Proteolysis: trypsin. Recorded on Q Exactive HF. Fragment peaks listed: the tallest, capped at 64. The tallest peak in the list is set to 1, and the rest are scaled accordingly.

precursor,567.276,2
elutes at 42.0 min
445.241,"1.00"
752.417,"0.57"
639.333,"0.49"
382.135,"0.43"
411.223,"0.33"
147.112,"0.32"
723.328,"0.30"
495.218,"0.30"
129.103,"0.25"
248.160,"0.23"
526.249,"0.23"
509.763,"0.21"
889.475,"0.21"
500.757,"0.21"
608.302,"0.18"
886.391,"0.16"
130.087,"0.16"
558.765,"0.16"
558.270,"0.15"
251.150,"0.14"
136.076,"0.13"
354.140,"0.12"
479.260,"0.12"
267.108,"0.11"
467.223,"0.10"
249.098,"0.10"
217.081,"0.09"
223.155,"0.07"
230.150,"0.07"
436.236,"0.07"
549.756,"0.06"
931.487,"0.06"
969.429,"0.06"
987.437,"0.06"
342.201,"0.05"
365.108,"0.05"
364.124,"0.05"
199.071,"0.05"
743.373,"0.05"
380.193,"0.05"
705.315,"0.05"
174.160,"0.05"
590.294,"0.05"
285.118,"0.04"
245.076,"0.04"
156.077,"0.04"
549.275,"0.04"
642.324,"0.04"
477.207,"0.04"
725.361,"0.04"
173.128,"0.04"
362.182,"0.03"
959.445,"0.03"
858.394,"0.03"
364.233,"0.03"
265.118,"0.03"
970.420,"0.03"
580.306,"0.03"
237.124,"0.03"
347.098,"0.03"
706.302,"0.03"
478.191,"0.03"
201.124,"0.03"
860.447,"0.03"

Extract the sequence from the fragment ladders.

The uncharged mass of the precursor at m/z 567.276 (2+) is 1132.537 Da.

The y ions, taken from the C-terminus, build up from water plus a proton (19.018):
y1 147.112: +128.094 = K
y2 248.160: +101.048 = T
y3 411.223: +163.063 = Y
y4 526.249: +115.026 = D
y5 639.333: +113.084 = L/I
y6 752.417: +113.084 = L/I
y7 889.475: +137.058 = H
From the last y ion up to MH+: 244.07 = possibly D + E, or M(+15.99) + P (order not shown)

b ladder (N-terminus first), start = proton (1.007):
b2 245.076: +244.069 = possibly D + E, or M(+15.99) + P (order not shown)
b3 382.135: +137.059 = H
b4 495.218: +113.083 = L/I
b5 608.302: +113.084 = L/I
b6 723.328: +115.026 = D
b7 886.391: +163.063 = Y
b8 987.437: +101.046 = T
Gap between the last b ion and the whole peptide (MH+, less water): 128.10 = K

Putting the steps together: [244.069]HLLDYTK. This is not a full sequence. Mass does not tell L from I, so L stands for either.

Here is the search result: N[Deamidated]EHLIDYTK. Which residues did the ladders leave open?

244.069 Da is N[Deamidated]E, whose residues add up to 244.070.
Whole peptide: calculated 1132.540 Da, measured 1132.537.

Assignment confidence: 99%
Peaks accounted for: [(129.103, "y1-H2O"), (130.087, "y1-NH3"), (136.076, "imm. Y"), (147.112, "y1"), (217.081, "a2"), (223.155, "int HL-CO"), (230.150, "y2-H2O"), (237.124, "int YT-CO"), (245.076, "b2"), (248.160, "y2"), (249.098, "int EH-H2O"), (251.150, "int HL"), (265.118, "int YT"), (267.108, "int EH"), (342.201, "int LID"), (354.140, "a3"), (362.182, "int EHL-H2O"), (364.124, "b3-H2O"), (364.233, "int HLI"), (365.108, "b3-NH3"), (380.193, "int EHL"), (382.135, "b3"), (411.223, "y3"), (436.236, "y7-H2O²⁺"), (445.241, "y7²⁺"), (467.223, "a4"), (477.207, "b4-H2O"), (478.191, "b4-NH3"), (479.260, "int HLID"), (495.218, "b4"), (500.757, "y8-H2O²⁺"), (509.763, "y8²⁺"), (526.249, "y4"), (558.270, "parent-H2O²⁺"), (558.765, "parent-NH3²⁺"), (580.306, "a5"), (590.294, "b5-H2O"), (608.302, "b5"), (639.333, "y5"), (705.315, "b6-H2O"), (706.302, "b6-NH3"), (723.328, "b6"), (752.417, "y6"), (858.394, "a7"), (886.391, "b7"), (889.475, "y7"), (959.445, "a8"), (969.429, "b8-H2O"), (970.420, "b8-NH3"), (987.437, "b8")]